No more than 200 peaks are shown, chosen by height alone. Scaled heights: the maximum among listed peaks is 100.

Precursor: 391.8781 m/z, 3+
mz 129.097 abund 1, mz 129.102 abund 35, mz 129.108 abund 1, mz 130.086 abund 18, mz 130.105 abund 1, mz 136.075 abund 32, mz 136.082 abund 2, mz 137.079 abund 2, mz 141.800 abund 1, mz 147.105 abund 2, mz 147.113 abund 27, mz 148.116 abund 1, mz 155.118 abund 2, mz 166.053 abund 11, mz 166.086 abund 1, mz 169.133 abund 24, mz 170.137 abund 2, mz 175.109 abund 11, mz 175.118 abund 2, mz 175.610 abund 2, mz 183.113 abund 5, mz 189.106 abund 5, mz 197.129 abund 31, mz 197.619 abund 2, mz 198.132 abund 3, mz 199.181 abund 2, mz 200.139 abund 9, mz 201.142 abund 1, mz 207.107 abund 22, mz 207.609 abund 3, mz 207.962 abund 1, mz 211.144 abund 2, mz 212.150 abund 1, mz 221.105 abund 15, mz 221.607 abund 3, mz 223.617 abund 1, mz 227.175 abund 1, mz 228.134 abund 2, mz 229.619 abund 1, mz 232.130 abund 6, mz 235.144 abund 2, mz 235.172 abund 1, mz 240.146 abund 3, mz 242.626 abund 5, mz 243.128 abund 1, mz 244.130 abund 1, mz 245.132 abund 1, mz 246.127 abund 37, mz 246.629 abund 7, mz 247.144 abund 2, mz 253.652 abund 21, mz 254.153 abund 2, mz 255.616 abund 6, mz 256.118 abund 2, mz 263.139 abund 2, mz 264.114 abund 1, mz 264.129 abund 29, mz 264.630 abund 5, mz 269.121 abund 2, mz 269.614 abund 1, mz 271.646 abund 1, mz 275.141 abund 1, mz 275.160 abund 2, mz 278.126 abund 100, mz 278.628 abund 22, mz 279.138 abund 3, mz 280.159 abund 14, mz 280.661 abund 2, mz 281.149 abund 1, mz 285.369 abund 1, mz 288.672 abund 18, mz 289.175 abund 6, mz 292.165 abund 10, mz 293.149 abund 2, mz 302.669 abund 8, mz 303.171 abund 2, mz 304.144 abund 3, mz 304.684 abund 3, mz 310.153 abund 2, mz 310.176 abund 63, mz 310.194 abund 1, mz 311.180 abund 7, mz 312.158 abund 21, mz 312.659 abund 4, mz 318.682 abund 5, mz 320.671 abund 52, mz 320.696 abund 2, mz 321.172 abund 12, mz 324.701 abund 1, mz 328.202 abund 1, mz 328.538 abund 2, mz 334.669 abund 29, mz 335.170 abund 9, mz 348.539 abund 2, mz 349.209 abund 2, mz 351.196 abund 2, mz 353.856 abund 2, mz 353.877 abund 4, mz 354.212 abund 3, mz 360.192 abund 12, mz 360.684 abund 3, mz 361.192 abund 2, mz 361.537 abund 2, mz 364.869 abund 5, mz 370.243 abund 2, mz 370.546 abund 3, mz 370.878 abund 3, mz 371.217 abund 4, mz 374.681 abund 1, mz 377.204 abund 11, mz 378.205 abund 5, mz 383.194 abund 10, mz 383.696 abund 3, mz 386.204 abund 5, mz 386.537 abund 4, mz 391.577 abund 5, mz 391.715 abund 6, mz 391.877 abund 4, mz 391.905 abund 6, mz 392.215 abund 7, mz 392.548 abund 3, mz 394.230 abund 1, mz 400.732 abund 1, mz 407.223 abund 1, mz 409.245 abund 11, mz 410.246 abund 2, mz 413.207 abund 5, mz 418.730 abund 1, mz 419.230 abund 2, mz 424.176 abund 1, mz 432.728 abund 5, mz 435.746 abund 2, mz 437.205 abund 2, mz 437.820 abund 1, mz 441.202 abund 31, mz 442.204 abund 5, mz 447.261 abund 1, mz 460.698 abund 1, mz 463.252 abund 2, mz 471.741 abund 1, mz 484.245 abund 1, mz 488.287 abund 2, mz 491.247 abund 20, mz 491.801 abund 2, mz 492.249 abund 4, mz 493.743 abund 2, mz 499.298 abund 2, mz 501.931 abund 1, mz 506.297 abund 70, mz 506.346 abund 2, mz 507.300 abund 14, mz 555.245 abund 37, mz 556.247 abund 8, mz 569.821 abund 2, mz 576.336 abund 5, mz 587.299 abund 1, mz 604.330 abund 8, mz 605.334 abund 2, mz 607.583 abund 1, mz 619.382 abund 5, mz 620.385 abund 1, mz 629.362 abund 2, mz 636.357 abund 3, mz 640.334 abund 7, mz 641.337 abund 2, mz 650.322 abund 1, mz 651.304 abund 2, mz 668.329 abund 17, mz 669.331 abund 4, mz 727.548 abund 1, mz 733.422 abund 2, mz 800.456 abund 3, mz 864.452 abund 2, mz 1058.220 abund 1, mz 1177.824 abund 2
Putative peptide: RM(+15.99)HNIPVYK - 0.99
Modifications: oxidation on M2
Chemical formula: C52H84N16O13S
Calculated monoisotopic mass: 1172.6124 Da
Cleavages seen: 7 of 8
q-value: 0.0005
Measured neutral mass: 1172.612 Da
Explained peaks: y1-H2O 129.102, y1-NH3 130.086, y1-H2O M+1 130.105, immonium Y 136.075, immonium Y M+1 137.079, y1 147.113, y1 M+1 148.116, internal PV-CO 169.133, internal PV-CO M+1 170.137, internal PV 197.129, internal PV M+1 198.132, internal NI-CO 200.139, internal NI-CO M+1 201.142, internal IP 211.144, b3 2+ 221.105, b3 2+ M+1 221.607, internal NI 228.134, internal VY-CO 235.144, b2-CH4SO 240.146, y4 2+ 253.652, y4 2+ M+1 254.153, internal VY 263.139, b4-H2O 2+ 269.121, b4-NH3 2+ 269.614, b4 2+ 278.126, b4 2+ M+1 278.628, y2-H2O 292.165, y2-NH3 293.149, b2 304.144, y2 310.176, y5 2+ 310.194, y2 M+1 311.180, b5 2+ 334.669, b5 2+ M+1 335.170, internal PVY 360.192, internal PVY M+1 361.192, p-CH4SO 3+ 370.546, p-CH4SO 3+ M+1 370.878, b6-NH3 2+ 374.681, b3-CH4SO 377.204, b3-CH4SO M+1 378.205, b6 2+ 383.194, b6 2+ M+1 383.696, p-NH3 3+ 386.204, p-NH3 3+ M+1 386.537, p 3+ 391.877, y3 409.245, y3 M+1 410.246, a3 413.207, b3-NH3 424.176, b7 2+ 432.728, y7 2+ 435.746, b3 441.202, b3 M+1 442.204, y4-H2O 488.287, b4-CH4SO 491.247, b4-CH4SO M+1 492.249, y4 506.297, y4 M+1 507.300, b4 555.245, b4 M+1 556.247, b5-CH4SO 604.330, b5-CH4SO M+1 605.334, y5 619.382, y5 M+1 620.385, a5 640.334, a5 M+1 641.337, b5-H2O 650.322, b5-NH3 651.304, b5 668.329, b5 M+1 669.331, y6 733.422, b7-CH4SO 800.456, b7 864.452

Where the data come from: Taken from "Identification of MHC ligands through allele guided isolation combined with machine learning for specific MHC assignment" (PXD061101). Sample from Homo sapiens. W6/32 immunoprecipitation of MHC class I from CHAPS lysates, TFA elution, split onto C18 Sep-Pak with 5/20/35/50% ACN or sequential elution, C18 desalting; nanoLC (EASY-nLC 1200, C18-AQ, 44 min) on Orbitrap Exploris 480 / Q Exactive, DDA. Sample details: strain: LP-1; material: cell line MHC class I immunopeptides; extract: 35% acetonitrile C18 elution. The peptides were not produced by a protease digestion step. Tandem mass spectra were obtained by HCD.